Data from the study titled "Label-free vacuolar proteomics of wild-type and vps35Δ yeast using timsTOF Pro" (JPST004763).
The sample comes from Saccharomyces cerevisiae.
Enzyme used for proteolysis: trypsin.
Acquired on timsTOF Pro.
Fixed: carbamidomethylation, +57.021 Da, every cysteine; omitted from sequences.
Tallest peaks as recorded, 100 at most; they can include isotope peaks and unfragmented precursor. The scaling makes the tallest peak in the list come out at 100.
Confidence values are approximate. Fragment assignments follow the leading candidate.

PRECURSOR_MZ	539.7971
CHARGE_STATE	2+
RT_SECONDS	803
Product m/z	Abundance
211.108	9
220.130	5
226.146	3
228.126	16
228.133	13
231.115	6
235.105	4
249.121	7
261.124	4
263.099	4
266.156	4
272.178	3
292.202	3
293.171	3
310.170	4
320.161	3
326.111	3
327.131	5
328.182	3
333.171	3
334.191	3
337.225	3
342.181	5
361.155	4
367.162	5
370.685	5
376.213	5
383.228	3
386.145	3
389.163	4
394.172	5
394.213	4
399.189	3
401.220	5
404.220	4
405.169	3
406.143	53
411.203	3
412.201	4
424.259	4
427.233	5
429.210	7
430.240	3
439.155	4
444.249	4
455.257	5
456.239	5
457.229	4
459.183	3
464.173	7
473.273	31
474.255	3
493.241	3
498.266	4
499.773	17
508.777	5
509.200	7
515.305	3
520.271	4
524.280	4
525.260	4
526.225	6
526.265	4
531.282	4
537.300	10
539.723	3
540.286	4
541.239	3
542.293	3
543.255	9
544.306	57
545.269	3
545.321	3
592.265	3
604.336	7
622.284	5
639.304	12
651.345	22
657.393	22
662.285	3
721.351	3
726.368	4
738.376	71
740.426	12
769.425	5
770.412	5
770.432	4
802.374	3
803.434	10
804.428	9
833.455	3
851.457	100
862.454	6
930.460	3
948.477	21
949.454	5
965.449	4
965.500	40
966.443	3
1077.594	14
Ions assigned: 310.170 y2, 537.300 y4, 651.345 y5, 738.376 y6, 851.457 y7, 965.500 y8, 228.133 b2, 542.293 b5, 769.425 b7, 520.271 y4-NH3, 721.351 y6-NH3, 833.455 y7-H2O, 948.477 y8-NH3, 474.255 y8-H2O++, 211.108 b2-NH3, 524.280 b5-H2O, 525.260 b5-NH3, 639.304 b6-NH3, 531.282 precursor-NH3++, 429.210 int(NLSN), 770.432 b7 M+1
Rank 1: INLSNNIYK
Conf.: near certain
PTMs: none
Formula: C48H79N13O15
Calculated monoisotopic mass: 1077.5819 Da
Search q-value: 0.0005
Protein: Mannosyl-oligosaccharide glucosidase (CWH41, P53008)
Position in protein: 786-794
Species: Saccharomyces cerevisiae
Measured neutral mass: 1077.580 Da
Order taken from the database: N6-I7, Y8-K9